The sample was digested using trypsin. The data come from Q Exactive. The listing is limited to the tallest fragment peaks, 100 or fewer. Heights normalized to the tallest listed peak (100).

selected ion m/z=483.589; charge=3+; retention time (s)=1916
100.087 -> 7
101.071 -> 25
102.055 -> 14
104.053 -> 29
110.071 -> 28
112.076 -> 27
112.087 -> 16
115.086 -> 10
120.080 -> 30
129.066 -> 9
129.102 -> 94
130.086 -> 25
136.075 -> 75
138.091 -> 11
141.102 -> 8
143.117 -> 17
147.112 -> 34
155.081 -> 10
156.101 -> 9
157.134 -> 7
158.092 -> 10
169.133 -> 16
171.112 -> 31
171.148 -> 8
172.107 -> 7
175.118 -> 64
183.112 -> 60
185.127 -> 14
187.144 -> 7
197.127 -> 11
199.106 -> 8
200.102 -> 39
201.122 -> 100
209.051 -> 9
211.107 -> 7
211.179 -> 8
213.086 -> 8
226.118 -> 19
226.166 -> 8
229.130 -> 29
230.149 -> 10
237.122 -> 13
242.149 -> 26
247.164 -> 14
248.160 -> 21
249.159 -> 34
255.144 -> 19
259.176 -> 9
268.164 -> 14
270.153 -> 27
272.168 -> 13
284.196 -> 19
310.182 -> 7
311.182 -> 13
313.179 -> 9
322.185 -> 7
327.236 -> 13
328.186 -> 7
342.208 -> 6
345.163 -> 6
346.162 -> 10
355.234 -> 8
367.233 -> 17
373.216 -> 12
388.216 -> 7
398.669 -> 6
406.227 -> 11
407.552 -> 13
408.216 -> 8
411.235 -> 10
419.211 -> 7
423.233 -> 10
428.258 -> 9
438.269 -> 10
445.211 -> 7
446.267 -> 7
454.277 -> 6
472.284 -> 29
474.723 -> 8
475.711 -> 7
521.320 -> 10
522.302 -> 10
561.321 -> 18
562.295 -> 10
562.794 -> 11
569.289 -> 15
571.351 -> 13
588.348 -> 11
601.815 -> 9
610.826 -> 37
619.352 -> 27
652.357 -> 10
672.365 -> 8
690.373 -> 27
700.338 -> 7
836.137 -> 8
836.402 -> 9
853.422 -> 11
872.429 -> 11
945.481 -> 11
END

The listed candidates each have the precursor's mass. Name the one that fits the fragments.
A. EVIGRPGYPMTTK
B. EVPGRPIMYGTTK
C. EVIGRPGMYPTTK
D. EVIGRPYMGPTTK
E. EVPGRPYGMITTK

EVPGRPIMYGTTK (B). b and y ions matched to peaks: 4 for A, 8 for B, 5 for C, 6 for D and 5 for E.

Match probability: 0.99
Ions assigned: 102.055 a1; 104.053 imm(M); 112.087 imm(R-NH3); 129.102 y1-H2O; 130.086 y1-NH3; 136.075 imm(Y); 147.112 y1; 201.122 a2; 211.107 b2-H2O; 230.149 y2-H2O; 248.160 y2; 270.153 b5++; 311.182 internal-PGR; 388.216 y4-H2O; 406.227 y4; 407.552 y11+++; 521.320 internal-PGRPI; 562.295 y10++; 562.794 y10++ M+1; 569.289 y5; 601.815 y11-H2O++; 610.826 y11++; 652.357 internal-PGRPIM; 700.338 y6